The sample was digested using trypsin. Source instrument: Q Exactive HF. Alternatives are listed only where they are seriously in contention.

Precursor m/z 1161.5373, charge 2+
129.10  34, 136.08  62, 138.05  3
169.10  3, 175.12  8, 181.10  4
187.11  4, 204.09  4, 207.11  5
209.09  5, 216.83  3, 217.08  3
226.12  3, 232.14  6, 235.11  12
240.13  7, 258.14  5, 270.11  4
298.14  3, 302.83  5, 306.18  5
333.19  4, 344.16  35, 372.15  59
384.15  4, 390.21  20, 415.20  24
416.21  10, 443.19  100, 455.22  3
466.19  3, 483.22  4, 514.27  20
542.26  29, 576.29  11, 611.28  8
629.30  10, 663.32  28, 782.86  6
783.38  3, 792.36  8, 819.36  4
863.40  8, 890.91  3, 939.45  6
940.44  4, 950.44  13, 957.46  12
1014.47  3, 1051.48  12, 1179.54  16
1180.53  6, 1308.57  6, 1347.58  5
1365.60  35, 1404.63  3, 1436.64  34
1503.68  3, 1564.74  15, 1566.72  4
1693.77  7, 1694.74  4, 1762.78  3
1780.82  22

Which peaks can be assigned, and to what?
{"b4": 443.19, "imm Y": 136.08, "b3": 372.15, "a3": 344.16, "y13": 1365.60, "y14": 1436.64, "b5": 542.26, "y6": 663.32, "a4": 415.20, "y17": 1780.82, "a5": 514.27, "y4": 390.21, "y11": 1179.54, "y15": 1564.74, "y9": 950.44, "y10": 1051.48, "b9": 957.46, "internal-YA": 235.11, "y5": 576.29, "internal-SEKA": 416.21, "b6": 629.30, "y7": 792.36, "y8": 863.40, "y1": 175.12, "b6-H2O": 611.28, "internal-EK-H2O": 240.13, "y16": 1693.77, "y2": 232.14, "b9-H2O": 939.45, "y12": 1308.57, "y15++": 782.86, "b2": 209.09, "internal-YA-CO": 207.11, "internal-EK": 258.14, "y13-H2O": 1347.58, "y18++": 940.44, "a2": 181.10, "y3": 333.19, "internal-VS": 187.11, "y17-H2O": 1762.78, "internal-SE": 217.08, "internal-VS-H2O": 169.10, "y17++": 890.91}

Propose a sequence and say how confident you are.
[Gln->pyro-Glu]-QPYAVSEKAGEQTSAESWGTGR, 99%

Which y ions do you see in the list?
y1, y2, y3, y4, y5, y6, y7, y8, y9, y10, y11, y12, y13, y14, y15, y16, y17 and y18.